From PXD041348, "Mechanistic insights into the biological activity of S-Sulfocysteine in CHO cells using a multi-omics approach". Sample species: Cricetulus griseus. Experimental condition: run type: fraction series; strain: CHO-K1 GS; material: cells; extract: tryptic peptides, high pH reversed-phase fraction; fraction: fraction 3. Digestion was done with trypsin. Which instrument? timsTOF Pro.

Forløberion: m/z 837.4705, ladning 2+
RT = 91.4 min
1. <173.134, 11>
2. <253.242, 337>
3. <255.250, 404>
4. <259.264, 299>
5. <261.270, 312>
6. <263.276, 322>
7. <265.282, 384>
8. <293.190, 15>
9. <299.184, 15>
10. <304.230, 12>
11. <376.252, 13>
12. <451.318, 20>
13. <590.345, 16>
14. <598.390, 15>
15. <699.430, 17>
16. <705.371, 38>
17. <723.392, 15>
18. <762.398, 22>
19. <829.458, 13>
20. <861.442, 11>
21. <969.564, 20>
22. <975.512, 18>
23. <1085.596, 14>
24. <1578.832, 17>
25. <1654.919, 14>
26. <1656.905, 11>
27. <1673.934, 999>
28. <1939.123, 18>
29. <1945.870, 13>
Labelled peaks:
  451.318 y1
  598.390 y2
  699.430 y3
  969.564 y6
  376.252 b1
  590.345 b3
  705.371 b4
  762.398 b5
  975.512 b7
  1673.934 precursor
Likeliest peptide: [TMTpro]-AVDDGVNTFK[TMTpro] [90%]
Modifications: a TMTpro tag on the N-terminus and a TMTpro tag on K10; Chemical formula: C62[13C]14H122N14[15N]4O23; Precursor error: -1.0 ppm; Cleavages seen: 7 of 9; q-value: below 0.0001; Measured neutral mass: 1672.926 Da; Stretches of unproven order: V2-D3, V6-N7